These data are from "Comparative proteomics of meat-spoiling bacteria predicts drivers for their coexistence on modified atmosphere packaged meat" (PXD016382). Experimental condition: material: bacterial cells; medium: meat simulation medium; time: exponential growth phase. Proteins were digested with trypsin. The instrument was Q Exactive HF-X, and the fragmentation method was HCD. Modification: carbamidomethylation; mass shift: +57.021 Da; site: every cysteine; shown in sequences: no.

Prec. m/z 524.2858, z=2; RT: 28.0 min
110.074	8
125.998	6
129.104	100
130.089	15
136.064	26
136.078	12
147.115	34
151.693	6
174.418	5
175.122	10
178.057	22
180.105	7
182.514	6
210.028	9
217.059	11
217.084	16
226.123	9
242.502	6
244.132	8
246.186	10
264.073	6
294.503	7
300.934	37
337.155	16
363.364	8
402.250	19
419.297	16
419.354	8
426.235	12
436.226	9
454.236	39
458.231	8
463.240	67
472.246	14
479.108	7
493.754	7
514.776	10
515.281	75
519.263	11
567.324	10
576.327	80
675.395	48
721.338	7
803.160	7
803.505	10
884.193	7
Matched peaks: {"129.104": "y1-H2O", "576.327": "y5", "515.281": "parent-H2O(2+)", "463.240": "y4", "675.395": "y6", "454.236": "b4-H2O", "147.115": "y1", "402.250": "y7(2+)", "217.084": "a2", "130.089": "y1-NH3", "472.246": "b4", "246.186": "y2", "567.324": "b5-H2O", "244.132": "internal-DK"}
Match: EDKVIGCVK
Match confidence: 0.99
Runners-up: n/a
PTMs: only the fixed ones | Chemical formula: C44H78N12O15S | Error: +13.4 ppm | Bond coverage: 6 of 8 | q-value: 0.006 | Protein: DNA topoisomerase 4 subunit A (parC, A0A1D2L5Y2) | Protein positions: 692-700 | Precursor neutral mass: 1046.557 Da